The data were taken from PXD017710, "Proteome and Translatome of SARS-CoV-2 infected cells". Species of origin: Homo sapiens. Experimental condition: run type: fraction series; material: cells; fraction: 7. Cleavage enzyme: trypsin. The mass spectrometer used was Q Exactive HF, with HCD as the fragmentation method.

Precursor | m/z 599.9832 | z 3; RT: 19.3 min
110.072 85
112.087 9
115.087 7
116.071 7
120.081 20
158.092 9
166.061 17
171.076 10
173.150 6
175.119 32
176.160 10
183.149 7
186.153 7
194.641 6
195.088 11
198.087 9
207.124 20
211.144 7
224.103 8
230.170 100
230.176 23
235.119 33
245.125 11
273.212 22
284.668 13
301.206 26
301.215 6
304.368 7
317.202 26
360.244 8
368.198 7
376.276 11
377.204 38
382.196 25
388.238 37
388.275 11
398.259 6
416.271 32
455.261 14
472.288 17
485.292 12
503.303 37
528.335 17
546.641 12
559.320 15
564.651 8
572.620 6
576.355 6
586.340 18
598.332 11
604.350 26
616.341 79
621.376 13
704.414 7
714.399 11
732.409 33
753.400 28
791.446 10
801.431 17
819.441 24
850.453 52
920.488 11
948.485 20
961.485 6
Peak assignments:
| m/z | ion |
|---|---|
| 175.119 | y1 |
| 472.288 | y4 |
| 559.320 | y5 |
| 616.341 | y6 |
| 753.400 | y7 |
| 377.204 | y7^2+ |
| 850.453 | y8 |
| 317.202 | b1 |
| 416.271 | b2 |
| 503.303 | b3 |
| 604.350 | b4 |
| 732.409 | b5 |
| 819.441 | b6 |
| 948.485 | b7 |
| 158.092 | y1-17 |
| 245.125 | y2-17 |
| 455.261 | y4-17 |
| 598.332 | y6-18 |
| 368.198 | y7-18^2+ |
| 961.485 | y9-18 |
| 398.259 | b2-18 |
| 485.292 | b3-18 |
| 586.340 | b4-18 |
| 714.399 | b5-18 |
| 801.431 | b6-18 |
| 388.275 | a2 |
| 576.355 | a4 |
| 704.414 | a5 |
| 791.446 | a6 |
| 920.488 | a7 |
| 183.149 | internal-PI-28 |
| 195.088 | internal-HG |
| 207.124 | internal-PH-28 |
| 211.144 | internal-PI |
| 235.119 | internal-PH |
| 110.072 | imm H |
| 112.087 | imm R-17 |
| 230.170 | intact tag |
ID: [TMT6plex]-SVSTQSEPHGSPISR, confident
Modified residues: a TMT 6/10/11-plex tag on the N-terminus | Precursor mass error: +3.2 ppm | Explained intensity: 72% | Backbone bonds with an ion: 12 of 14 | Protein: Valine--tRNA ligase, mitochondrial (VARS2, Q5ST30) | Protein positions: 27-41 | Protein's organism: Homo sapiens | Precursor neutral mass: 1796.928 Da | Order taken from the database: P12-S14